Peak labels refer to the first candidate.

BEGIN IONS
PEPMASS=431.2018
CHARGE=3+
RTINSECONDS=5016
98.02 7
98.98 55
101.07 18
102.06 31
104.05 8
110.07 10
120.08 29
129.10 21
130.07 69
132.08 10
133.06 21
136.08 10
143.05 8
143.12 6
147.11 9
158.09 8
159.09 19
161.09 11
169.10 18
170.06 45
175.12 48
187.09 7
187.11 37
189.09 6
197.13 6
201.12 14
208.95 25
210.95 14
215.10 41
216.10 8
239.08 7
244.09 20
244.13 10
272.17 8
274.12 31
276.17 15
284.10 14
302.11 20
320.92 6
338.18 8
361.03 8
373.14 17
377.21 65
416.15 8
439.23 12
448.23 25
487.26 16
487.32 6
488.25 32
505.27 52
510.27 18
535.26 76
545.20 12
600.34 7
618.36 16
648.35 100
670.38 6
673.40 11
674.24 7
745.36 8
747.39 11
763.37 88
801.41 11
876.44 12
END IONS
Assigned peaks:
101.07  Q immonium
102.06  E immonium
158.09  y1-NH3
159.09  W immonium
175.12  y1
244.13  y4-H2O 2+
274.12  a2
276.17  y2
284.10  b2-H2O
302.11  b2
373.14  int(NEE)
377.21  y3
416.15  b3
487.26  y4-H2O
488.25  y4-NH3
505.27  y4
545.20  b4
600.34  y5-H2O
618.36  y5
674.24  b5
747.39  y6
876.44  y7
What it could be: {"DWNEELQTTR": 0.99}
Calculated monoisotopic mass: 1290.5840 Da
Matched intensity: 34%
Order not fixed by the main ion series: D1-W2

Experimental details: Species in the dataset: Homo sapiens and Mus musculus. For digestion, trypsin was used. Tandem mass spectra were obtained on Q Exactive.